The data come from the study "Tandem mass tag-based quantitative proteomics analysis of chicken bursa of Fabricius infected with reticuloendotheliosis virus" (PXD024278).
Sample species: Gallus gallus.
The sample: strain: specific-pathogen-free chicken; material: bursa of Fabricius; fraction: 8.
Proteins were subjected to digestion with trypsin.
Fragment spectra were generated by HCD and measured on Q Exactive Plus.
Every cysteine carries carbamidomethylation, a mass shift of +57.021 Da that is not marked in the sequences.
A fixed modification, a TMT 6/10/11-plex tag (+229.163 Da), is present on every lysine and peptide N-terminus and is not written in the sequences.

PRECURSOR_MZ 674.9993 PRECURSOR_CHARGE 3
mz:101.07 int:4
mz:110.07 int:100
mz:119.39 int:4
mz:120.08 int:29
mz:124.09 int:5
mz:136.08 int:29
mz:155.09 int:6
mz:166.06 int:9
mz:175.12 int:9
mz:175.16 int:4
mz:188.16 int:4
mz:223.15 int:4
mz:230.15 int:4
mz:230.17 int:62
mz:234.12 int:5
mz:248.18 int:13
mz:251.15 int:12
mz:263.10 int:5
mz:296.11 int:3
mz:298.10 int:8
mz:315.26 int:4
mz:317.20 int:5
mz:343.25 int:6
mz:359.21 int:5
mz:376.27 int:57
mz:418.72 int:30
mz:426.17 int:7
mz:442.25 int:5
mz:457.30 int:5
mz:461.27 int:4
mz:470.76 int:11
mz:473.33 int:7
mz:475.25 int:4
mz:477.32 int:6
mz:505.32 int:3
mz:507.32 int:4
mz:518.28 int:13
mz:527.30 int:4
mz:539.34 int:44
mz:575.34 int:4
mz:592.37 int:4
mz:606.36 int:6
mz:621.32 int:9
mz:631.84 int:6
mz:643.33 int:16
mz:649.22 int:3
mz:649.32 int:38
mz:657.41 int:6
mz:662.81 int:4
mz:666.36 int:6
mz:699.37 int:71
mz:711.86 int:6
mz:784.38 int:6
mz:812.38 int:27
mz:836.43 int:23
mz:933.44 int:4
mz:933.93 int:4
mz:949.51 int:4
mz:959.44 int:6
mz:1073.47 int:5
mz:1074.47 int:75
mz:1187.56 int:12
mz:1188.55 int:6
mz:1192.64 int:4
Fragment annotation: {"y1 +K": 376.27, "y2 +Y": 539.34, "y3 +C": 699.37, "y4 +H": 836.43, "y4^2+": 418.72, "y5 +I": 949.51, "b1 +S": 317.20, "b4 +GSG": 518.28, "b5 +M": 649.32, "b6 +Y": 812.38, "b7 +F": 959.44, "b8 +D": 1074.47, "b9 +I": 1187.56, "b10^2+ +H": 662.81, "a5": 621.32, "a6": 784.38, "IH-CO internal": 223.15, "IH internal": 251.15, "FD internal": 263.10, "HC internal": 298.10, "YFD internal": 426.17, "immonium H": 110.07, "immonium F": 120.08, "immonium Y": 136.08, "intact tag": 230.17}
Call: SGSGMYFDIHCYK - 0.99
Modifications: only the fixed ones | Formula: C85[13C]8H137N19[15N]2O25S2 | Precursor mass error: +0.8 ppm | Explained intensity: 76% | Backbone bonds with an ion: 10 of 12 | Observed mass: 2021.976 Da | Order not fixed by the main ion series: G2-G4